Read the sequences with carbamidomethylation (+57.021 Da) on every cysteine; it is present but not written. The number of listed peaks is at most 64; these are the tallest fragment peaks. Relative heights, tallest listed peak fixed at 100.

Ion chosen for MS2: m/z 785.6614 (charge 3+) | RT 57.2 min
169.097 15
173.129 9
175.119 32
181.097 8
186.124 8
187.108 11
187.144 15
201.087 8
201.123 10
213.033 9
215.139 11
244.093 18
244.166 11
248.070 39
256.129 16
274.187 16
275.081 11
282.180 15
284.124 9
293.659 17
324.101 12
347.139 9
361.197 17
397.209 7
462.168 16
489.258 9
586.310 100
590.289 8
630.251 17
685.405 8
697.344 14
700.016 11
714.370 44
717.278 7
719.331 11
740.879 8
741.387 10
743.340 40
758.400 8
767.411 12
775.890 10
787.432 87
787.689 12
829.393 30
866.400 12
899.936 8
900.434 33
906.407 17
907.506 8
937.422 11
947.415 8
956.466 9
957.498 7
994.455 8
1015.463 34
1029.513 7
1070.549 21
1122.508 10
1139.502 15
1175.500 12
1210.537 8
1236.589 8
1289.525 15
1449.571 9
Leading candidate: SCVDPALYCNCDADQPQWR - 99%
PTMs: only the fixed ones
Matched intensity: 57%
Protein: Contactin-associated protein 1 (CNTNAP1, P78357)
Order not shown by the fragments: S1-C2, P5-A6
Labelled peaks: 175.119 -> y1+, 361.197 -> y2+, 489.258 -> y3+, 586.310 -> y4+, 293.659 -> y4++, 714.370 -> y5+, 829.393 -> y6+, 900.434 -> y7+, 1015.463 -> y8+, 1175.500 -> y9+, 1289.525 -> y10+, 1449.571 -> y11+, 947.415 -> y15++, 248.070 -> b2+, 347.139 -> b3+, 462.168 -> b4+, 630.251 -> b6+, 743.340 -> b7+, 906.407 -> b8+, 697.344 -> y5-NH3+, 169.097 -> PA internal, 244.093 -> DQ internal, 275.081 -> CN internal, 282.180 -> PAL internal, 284.124 -> DPA internal, 324.101 -> YC internal, 397.209 -> DPAL internal

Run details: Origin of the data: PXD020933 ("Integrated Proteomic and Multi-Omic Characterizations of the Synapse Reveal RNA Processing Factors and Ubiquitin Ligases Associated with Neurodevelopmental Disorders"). Organisms in this study: Homo sapiens and Mus musculus. Sample details: strain: hiPSC-derived induced neurons; material: induced neurons; time: 3 weeks; extract: postsynaptic density fraction. Cleaved with trypsin. Recorded with HCD fragmentation (instrument: Q Exactive).